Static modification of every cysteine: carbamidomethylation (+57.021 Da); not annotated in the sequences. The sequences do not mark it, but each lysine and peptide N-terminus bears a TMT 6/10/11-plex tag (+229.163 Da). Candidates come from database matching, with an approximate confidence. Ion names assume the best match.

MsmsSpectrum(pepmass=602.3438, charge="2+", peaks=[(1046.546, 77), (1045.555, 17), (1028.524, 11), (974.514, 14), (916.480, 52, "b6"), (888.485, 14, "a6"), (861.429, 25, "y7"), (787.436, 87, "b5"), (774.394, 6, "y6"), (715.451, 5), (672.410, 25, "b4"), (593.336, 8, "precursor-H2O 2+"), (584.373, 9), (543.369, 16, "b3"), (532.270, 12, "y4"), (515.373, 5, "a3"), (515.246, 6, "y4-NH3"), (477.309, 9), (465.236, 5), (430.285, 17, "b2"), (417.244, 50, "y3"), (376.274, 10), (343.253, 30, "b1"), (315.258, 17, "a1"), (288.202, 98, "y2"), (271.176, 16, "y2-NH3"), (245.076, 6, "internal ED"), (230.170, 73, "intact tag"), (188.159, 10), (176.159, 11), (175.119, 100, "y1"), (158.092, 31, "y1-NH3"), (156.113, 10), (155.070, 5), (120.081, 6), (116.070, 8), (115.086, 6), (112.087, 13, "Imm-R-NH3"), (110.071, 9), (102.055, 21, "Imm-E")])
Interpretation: LSLEDELR
Match probability: 0.99
Modifications: only the fixed ones; Mass error: +1.7 ppm; Bond coverage: 7 of 7; Organism: Nematostella vectensis; Residues the ladder does not order: none

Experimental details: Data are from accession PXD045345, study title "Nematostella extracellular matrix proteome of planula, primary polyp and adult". The biological source of the sample is Nematostella vectensis. Mesoglea decellularized with N-lauryl-sarcosinate and water washes; proteins solubilized in 1 M DTT at 90 °C, TCA precipitated, SP3 trypsin digestion, TMT10plex labelling pooled as TMT9plex, offline high pH RP fractionation, LC-MS/MS on Q Exactive. The sample: material: decellularized mesoglea (extracellular matrix). Proteolysis was carried out with trypsin. What were the spectra measured on? Q Exactive.